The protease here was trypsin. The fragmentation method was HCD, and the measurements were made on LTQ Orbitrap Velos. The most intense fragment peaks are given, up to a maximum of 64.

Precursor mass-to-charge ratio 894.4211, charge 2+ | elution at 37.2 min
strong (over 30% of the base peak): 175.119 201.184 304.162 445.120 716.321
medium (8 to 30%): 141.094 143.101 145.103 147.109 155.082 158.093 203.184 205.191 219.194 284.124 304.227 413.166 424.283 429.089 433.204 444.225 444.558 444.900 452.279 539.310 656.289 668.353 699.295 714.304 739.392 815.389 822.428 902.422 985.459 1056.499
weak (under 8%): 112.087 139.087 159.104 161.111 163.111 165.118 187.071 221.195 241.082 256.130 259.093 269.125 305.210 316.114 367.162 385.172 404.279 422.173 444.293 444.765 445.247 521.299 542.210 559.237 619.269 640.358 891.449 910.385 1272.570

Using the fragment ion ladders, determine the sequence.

A precursor at m/z 894.4211 with charge 2+ means a neutral mass of 1786.828 Da.

y series read C-terminus first; origin at water plus a proton (19.018):
y1 175.119: +156.101 = R
y2 304.162: +129.043 = E
y3 433.204: +129.042 = E
y ion 619.269: +186.065 = maybe W, or A + D, or E + G; order not shown
y ion 716.321: +97.052 = P
y ion 815.389: +99.068 = V
y ion 902.422: +87.033 = S
Step from the final y ion to the whole peptide (MH+): 885.41 = an unassigned stretch

b series from the N-terminal end, starting value H+ (1.007):
b1 452.279: +451.272 = F with the terminal +304.21
b2 539.310: +87.031 = S
b3 668.353: +129.043 = E
b4 739.392: +71.039 = A

From b 739.392, y 902.422 and the neutral mass: 147.03 = M(+15.99)

Putting the steps together: (itraq8)-FSEAM(ox)SVP[gap 186.065]EER. This is not a full sequence.

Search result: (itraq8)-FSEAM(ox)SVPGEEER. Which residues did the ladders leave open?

GE weighs 186.064, for the gap of 186.065.
Calculated mass 1786.835 Da; observed 1786.828 Da.

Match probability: 0.99
Identified fragments:
* 112.087 = immonium R-NH3
* 158.093 = y_1-NH3
* 175.119 = y_1
* 284.124 = internal PGE
* 304.162 = y_2
* 305.210 = tag ion
* 316.114 = internal GEE
* 413.166 = internal PGEE
* 424.283 = a_1
* 433.204 = y_3
* 452.279 = b_1
* 521.299 = b_2-H2O
* 539.310 = b_2
* 542.210 = internal PGEEE
* 619.269 = y_5
* 640.358 = a_3
* 668.353 = b_3
* 699.295 = y_6-NH3
* 716.321 = y_6
* 739.392 = b_4
* 815.389 = y_7
* 822.428 = b_5-CH4SO
* 902.422 = y_8
* 985.459 = y_9-CH4SO
* 1056.499 = y_10-CH4SO
* 1272.570 = y_12-CH4SO